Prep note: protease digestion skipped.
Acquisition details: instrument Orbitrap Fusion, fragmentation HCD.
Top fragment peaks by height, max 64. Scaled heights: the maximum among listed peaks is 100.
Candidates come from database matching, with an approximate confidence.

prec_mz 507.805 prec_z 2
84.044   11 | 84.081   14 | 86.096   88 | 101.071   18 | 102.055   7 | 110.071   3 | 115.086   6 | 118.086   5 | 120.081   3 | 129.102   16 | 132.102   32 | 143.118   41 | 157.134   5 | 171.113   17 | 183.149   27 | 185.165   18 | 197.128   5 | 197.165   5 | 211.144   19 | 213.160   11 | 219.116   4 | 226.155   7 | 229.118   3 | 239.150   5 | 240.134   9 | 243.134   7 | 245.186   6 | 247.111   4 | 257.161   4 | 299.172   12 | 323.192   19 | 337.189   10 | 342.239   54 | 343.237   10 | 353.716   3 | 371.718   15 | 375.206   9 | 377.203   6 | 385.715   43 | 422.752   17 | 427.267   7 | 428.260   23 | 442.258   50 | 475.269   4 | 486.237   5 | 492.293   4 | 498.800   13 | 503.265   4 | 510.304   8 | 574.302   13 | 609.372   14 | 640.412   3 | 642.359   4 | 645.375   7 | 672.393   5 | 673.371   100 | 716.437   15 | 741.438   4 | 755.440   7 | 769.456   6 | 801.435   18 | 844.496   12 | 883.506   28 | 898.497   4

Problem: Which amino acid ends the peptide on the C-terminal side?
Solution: It is leucine or isoleucine (L/I).

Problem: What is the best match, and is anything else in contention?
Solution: GLQKM(+15.99)VPLL
Confidence in the match: almost certain
Other possibilities: none close

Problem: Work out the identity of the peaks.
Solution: immonium Q-NH3 84.044 | immonium K-NH3 84.081 | immonium L/I 86.096 | immonium Q 101.071 | y1 132.102 | a2 143.118 | b2 171.113 | int(PL-CO) 183.149 | int(VP) 197.128 | int(PL) 211.144 | int(M(+15.99)V-CO) 219.116 | y2 245.186 | int(M(+15.99)V) 247.111 | int(QK) 257.161 | b3 299.172 | b6(2+) 337.189 | y3 342.239 | int(KM(+15.99)V) 375.206 | b7-NH3(2+) 377.203 | b7(2+) 385.715 | y7(2+) 422.752 | b4 427.267 | b8(2+) 442.258 | precursor-H2O(2+) 498.800 | int(QKM(+15.99)V) 503.265 | b5-CH4SO 510.304 | b5 574.302 | b6-CH4SO 609.372 | a6 645.375 | b6 673.371 | y6 716.437 | y7 844.496 | b8 883.506

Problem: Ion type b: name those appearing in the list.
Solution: b2, b3, b4, b5, b6, b7 and b8.

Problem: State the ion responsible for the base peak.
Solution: The peak at m/z 673.371 belongs to b6, i.e. the first 6 residues (GLQKMV), charge 1+.

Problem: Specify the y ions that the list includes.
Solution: y1, y2, y3, y6 and y7.